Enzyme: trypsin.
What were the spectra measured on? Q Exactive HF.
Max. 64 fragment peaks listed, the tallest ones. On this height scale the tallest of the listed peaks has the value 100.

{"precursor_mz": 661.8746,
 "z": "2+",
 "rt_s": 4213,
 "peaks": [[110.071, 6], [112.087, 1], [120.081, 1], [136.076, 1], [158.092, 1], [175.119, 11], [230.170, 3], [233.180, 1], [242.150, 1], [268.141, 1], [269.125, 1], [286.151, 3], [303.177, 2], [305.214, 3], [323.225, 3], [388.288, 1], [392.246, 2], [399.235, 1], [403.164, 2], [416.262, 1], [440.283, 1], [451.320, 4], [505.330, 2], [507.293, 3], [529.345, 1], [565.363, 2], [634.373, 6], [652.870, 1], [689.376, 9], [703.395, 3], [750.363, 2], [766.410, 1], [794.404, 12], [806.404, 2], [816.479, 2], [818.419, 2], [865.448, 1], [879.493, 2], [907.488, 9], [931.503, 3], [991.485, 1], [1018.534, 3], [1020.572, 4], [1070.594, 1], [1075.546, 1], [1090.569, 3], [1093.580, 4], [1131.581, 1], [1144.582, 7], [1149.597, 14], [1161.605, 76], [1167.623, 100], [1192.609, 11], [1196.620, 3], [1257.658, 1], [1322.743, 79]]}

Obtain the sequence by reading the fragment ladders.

The precursor ion at m/z 661.8746 carries charge 2+, so its neutral mass is 1321.735 Da.

y series | from C-terminus | start H2O + H+ (19.018):
y1 175.119: +156.101 = R
y2 303.177: +128.058 = Q
y3 416.262: +113.085 = L/I
y4 529.345: +113.083 = L/I
y5 689.376: +160.031 = C(+57.02)
y6 818.419: +129.043 = E
y7 931.503: +113.084 = L/I
Delta (MH+ - last y): 391.24 = S with the terminal +304.21

b series from the N-terminal end, starting value H+ (1.007):
b1 392.246: +391.239 = S with the terminal +304.21
b2 505.330: +113.084 = L/I
b3 634.373: +129.043 = E
b4 794.404: +160.031 = C(+57.02)
b5 907.488: +113.084 = L/I
b6 1020.572: +113.084 = L/I
Beyond the last b ion, up to the whole peptide (MH+, less water): 284.16 = a gap consistent with Q + R

The matched sequence, [TMTpro]-SLEC[Carbamidomethyl]IIQR, has a theoretical mass of 1321.735 Da. The ladders do not distinguish L from I.

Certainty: firm
Peak identities: 1322.743 -> prec | 794.404 -> b4 | 175.119 -> y1 | 907.488 -> b5 | 689.376 -> y5 | 634.373 -> b3 | 1020.572 -> b6 | 286.151 -> y2-NH3 | 931.503 -> y7 | 305.214 -> intact tag | 392.246 -> b1 | 505.330 -> b2 | 818.419 -> y6 | 879.493 -> a5 | 303.177 -> y2 | 766.410 -> a4 | 529.345 -> y4 | 416.262 -> y3 | 652.870 -> prec-H2O^2 | 158.092 -> y1-NH3 | 399.235 -> y3-NH3 | 112.087 -> R-NH3 immonium